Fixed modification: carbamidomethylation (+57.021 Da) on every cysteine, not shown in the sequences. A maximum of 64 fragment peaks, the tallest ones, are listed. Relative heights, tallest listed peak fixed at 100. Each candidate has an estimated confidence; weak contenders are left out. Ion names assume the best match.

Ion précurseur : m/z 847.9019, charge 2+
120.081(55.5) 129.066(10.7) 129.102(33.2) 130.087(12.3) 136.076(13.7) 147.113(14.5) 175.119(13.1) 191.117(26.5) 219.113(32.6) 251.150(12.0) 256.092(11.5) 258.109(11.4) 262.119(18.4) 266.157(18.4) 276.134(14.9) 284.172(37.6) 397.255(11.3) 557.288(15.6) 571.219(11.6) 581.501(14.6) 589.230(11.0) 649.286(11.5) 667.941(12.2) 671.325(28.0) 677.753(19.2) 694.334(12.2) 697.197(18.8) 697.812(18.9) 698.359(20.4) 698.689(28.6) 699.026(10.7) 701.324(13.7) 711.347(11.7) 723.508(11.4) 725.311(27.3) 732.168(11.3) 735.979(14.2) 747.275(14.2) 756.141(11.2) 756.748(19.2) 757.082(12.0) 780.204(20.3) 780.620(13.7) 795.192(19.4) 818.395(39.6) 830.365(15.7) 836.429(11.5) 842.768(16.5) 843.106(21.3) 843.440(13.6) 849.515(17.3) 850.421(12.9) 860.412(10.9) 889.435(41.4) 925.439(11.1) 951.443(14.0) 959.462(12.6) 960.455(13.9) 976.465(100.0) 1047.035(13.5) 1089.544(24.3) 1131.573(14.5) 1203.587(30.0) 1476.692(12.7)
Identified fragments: 120.081: Imm-F, 129.066: int. AG, 129.102: y1-H2O+, 130.087: y1-NH3+, 147.113: y1+, 191.117: a2+, 219.113: b2+, 251.150: int. LH, 262.119: int. FN, 276.134: b3+, 284.172: y2+, 397.255: y3+, 557.288: y4+, 589.230: b6-NH3+, 671.325: y5+, 701.324: b7-H2O+, 818.395: y6+, 889.435: y7+, 976.465: y8+, 1089.544: y9+, 1203.587: y10+, 1476.692: y13+
Possible identities:
1) FAGSENLSAFNCLHK (99%)
PTMs: only the fixed ones
Chemical formula: C74H111N21O23S
Calculated monoisotopic mass: 1693.7882 Da
Precursor mass error: +0.6 ppm
Matched intensity: 49%
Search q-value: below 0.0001
Protein match: Anaphase-promoting complex subunit 1 (ANAPC1, Q9H1A4)
Residues: 1476-1490
Species: Homo sapiens
Precursor neutral mass: 1693.789 Da
Order not shown by the fragments: F1-A2, S4-E5

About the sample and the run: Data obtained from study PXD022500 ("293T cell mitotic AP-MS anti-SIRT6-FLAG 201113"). Sample species: Homo sapiens. Sample conditions: strain: HEK293T; material: cells; treatment: paclitaxel (mitotic arrest); time: mitosis; medium: DMEM with 10% fetal bovine serum; extract: anti-FLAG immunoprecipitation, in-gel digest. Proteins were cut into peptides with trypsin. Note that the data were acquired on Q Exactive HF with HCD fragmentation.